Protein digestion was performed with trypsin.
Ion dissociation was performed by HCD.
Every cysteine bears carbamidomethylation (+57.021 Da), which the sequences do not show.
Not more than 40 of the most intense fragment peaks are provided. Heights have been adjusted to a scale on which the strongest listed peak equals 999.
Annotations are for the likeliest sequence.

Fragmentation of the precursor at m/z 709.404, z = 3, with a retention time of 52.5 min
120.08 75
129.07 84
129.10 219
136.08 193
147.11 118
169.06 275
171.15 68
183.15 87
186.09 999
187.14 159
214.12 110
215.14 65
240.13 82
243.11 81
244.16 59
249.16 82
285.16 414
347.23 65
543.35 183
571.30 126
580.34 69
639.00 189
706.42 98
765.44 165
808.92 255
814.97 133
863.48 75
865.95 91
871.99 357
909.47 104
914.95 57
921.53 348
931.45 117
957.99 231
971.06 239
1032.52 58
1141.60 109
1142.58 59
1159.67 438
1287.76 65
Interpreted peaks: y1 (147.11), y3 (347.23), y5 (543.35), y6 (706.42), y10 (1159.67), y10^2 (580.34), y11 (1287.76), y13^2 (765.44), y14^2 (814.97), y15^2 (871.99), y16^2 (921.53), y17^2 (971.06), b2 (186.09), b3 (285.16), y1-H2O (129.10), y4-NH3^2 (215.14), y15-NH3^2 (863.48), b2-NH3 (169.06), internal-VN (214.12), internal-NQ (243.11), imm Y (136.08)
Proposed sequence: GQVVNVNQKPEVKYPVTVK (0.99)
Modified residues: none | Theoretical neutral mass: 2125.1895 Da | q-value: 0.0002 | Neutral mass: 2125.190 Da